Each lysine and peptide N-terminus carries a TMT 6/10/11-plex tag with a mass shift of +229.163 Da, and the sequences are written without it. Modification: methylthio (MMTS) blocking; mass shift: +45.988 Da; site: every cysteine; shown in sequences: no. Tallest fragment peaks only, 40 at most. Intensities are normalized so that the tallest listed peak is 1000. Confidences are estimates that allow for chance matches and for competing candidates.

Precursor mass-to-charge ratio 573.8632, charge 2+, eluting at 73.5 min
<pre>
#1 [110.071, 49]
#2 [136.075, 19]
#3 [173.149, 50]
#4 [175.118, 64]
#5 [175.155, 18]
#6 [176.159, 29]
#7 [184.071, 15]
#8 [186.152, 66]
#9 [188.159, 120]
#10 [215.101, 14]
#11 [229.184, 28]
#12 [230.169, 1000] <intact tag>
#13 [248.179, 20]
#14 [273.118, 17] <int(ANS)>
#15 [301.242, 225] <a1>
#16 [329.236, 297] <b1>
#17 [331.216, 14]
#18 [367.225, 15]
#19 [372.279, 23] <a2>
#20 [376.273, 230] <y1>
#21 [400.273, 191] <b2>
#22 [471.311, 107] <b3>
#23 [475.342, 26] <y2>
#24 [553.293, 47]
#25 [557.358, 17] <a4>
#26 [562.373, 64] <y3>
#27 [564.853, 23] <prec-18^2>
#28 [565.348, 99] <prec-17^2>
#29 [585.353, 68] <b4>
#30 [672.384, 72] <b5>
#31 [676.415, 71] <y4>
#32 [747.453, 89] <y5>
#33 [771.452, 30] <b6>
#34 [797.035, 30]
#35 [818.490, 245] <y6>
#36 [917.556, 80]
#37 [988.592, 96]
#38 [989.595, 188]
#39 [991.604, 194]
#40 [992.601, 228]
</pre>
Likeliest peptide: VAANSVK, near certain
Modified residues: only the fixed ones | Molecular formula: C45[13C]8H93N11[15N]2O14 | Calculated monoisotopic mass: 1145.7174 Da | Error: -4.8 ppm | Bond coverage: 6 of 6 | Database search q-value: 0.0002 | Measured neutral mass: 1145.712 Da

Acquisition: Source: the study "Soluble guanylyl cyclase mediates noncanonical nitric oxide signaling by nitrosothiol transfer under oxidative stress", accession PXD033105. Species in the dataset: Mus musculus and Rattus norvegicus. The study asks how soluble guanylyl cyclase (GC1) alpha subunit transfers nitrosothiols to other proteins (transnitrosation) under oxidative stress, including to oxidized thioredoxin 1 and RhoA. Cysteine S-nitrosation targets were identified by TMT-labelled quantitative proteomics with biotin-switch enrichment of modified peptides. Digestion: trypsin. Spectra were acquired on Q Exactive HF.